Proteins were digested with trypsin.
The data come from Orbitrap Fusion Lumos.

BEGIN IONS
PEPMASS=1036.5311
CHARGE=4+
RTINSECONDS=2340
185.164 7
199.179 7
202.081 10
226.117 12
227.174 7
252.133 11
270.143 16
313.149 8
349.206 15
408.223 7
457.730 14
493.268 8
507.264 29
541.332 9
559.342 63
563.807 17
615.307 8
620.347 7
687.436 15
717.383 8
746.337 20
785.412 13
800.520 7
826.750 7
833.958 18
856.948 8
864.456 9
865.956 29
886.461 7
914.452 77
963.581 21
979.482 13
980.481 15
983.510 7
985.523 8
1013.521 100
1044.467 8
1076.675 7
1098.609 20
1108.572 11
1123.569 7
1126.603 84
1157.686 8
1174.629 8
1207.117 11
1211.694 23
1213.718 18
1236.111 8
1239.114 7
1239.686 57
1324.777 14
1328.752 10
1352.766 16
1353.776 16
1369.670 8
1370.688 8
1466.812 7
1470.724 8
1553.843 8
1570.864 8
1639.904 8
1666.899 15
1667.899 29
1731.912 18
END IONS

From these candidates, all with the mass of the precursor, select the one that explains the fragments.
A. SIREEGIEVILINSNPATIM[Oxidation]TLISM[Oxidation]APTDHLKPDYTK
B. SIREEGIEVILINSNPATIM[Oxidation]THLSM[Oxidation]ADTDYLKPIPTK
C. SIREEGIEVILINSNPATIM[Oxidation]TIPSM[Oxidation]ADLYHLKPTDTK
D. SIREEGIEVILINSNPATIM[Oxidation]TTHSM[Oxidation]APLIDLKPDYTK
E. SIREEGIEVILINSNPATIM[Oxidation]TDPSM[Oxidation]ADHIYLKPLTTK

Answer: E

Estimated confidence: confident, 99%
Marked peaks: 1013.521 -> b9, 1126.603 -> b10, 914.452 -> b8, 559.342 -> y5, 1239.686 -> b11, 507.264 -> b9^2+, 865.956 -> y15^2+, 1667.899 -> b15, 1211.694 -> a11, 963.581 -> y8, 1098.609 -> a10, 833.958 -> y15-CH4SO^2+, 1213.718 -> y10, 563.807 -> b10^2+, 1353.776 -> b12 M+1, 270.143 -> int. PAT, 1352.766 -> b12, 349.206 -> y3, 687.436 -> y6, 1666.899 -> y15-CH4SO, 457.730 -> b8^2+, 1324.777 -> a12, 785.412 -> b7, 1207.117 -> b22^2+, 252.133 -> int. PAT-H2O, 1328.752 -> y11, 202.081 -> int. NS, 541.332 -> y5-H2O, 985.523 -> a9, 615.307 -> b5, 1553.843 -> b14, 856.948 -> y15-H2O^2+, 800.520 -> y7, 1076.675 -> y9, 227.174 -> int. IL, 620.347 -> b11^2+, 1466.812 -> b13, 886.461 -> a8, 199.179 -> int. IL-CO